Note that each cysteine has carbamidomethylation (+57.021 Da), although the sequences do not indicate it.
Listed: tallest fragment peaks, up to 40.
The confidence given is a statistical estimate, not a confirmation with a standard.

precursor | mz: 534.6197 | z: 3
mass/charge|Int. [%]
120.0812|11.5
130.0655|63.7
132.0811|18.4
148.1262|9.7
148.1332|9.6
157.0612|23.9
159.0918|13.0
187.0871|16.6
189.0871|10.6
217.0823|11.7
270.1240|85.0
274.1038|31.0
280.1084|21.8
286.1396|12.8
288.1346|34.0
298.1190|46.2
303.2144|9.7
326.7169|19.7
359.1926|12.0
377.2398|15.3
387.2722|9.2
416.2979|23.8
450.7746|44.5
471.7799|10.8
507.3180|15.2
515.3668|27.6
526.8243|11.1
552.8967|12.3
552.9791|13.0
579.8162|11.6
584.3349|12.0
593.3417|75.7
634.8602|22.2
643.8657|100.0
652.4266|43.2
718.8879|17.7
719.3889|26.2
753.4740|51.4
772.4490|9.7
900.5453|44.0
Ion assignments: 643.87: y11^2, 593.34: y10^2, 753.47: y6, 298.12: b2-H2O, 450.77: y7^2, 900.55: y7, 652.43: y5, 288.13: a2, 274.10: internal TDG, 515.37: y4, 416.30: y3, 634.86: y11-H2O^2, 326.72: y5^2, 377.24: y6^2, 507.32: y8^2, 159.09: Imm-W, 286.14: internal DGL, 584.33: y10-H2O^2, 217.08: internal TD, 120.08: Imm-F, 526.82: y9-H2O^2, 189.09: internal TD-CO, 303.21: y2
Hits:
#1 EWTDGLFTHVLRK [confident, 99%]
Mods: none; Formula: C74H112N20O20; Mass error: +0.7 ppm; Share of listed intensity explained: 65%; Bonds covered: 9 of 12; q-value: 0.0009; Protein match: Cytoplasmic dynein 1 heavy chain 1 (DYNC1H1, Q14204); Location: 2274-2286; Organism: Homo sapiens; Precursor neutral mass: 1600.837 Da; Residues whose order the peaks leave open: E1-W2, D4-G5, R12-K13

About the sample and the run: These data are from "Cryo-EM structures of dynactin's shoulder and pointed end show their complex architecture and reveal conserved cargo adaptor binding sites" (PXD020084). The sample was taken from Homo sapiens. Digested with trypsin. Instrument = Orbitrap Fusion Lumos.